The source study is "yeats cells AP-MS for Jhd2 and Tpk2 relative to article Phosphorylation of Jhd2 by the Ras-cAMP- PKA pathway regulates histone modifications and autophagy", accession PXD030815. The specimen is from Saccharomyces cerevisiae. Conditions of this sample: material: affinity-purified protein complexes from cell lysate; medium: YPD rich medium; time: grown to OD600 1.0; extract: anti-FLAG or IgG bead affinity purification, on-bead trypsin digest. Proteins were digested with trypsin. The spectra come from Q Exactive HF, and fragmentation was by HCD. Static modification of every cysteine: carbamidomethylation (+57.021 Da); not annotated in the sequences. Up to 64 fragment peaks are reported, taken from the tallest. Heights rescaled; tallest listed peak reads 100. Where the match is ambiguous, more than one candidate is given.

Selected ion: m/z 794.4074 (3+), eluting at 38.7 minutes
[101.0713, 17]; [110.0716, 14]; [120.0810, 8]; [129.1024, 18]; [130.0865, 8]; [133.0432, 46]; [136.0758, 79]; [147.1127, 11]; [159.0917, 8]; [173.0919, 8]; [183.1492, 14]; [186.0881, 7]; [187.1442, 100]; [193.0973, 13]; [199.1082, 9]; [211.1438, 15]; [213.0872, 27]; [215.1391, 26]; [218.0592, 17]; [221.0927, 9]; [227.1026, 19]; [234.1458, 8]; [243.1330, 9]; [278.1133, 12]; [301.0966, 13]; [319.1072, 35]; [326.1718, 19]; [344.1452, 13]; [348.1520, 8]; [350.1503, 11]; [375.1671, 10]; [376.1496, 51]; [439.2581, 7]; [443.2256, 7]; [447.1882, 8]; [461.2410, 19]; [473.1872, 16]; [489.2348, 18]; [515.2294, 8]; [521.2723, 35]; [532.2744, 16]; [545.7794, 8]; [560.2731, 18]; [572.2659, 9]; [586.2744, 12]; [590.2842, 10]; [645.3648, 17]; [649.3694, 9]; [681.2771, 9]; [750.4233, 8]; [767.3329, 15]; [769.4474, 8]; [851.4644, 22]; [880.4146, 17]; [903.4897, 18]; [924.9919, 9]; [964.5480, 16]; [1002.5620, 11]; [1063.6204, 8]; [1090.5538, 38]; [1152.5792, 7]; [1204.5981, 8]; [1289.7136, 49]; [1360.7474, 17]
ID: TLCGTPDYIAPEVITTKPYNK (0.99)
Mods: only the fixed ones
Error: +0.8 ppm
Bonds covered: 12 of 20
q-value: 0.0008
Protein match: cAMP-dependent protein kinase type 2 (TPK2, P06245)
Position in protein: 224-244
Taxon: Saccharomyces cerevisiae
Order not fixed by the main ion series: T1-L2, G4-T5, P6-I9, P11-E12, P18-N20
Annotation:
m/z 129.10: y(1)-H2O
m/z 130.09: y(1)-NH3
m/z 133.04: imm(C(cam))
m/z 136.08: imm(Y)
m/z 147.11: y(1)
m/z 187.14: a(2)
m/z 215.14: b(2)
m/z 301.10: int. CGT-H2O
m/z 319.11: int. CGT
m/z 326.17: int. PEV
m/z 375.17: b(3)
m/z 376.15: int. PDY
m/z 439.26: int. PEVI
m/z 489.23: int. PDYI
m/z 515.23: b(5)-H2O
m/z 521.27: y(4)
m/z 560.27: int. PDYIA
m/z 645.36: y(11)^2
m/z 649.37: y(5)
m/z 750.42: y(6)
m/z 851.46: y(7)
m/z 924.99: y(16)^2
m/z 964.55: y(8)
m/z 1063.62: y(9)
m/z 1289.71: y(11)
m/z 1360.75: y(12)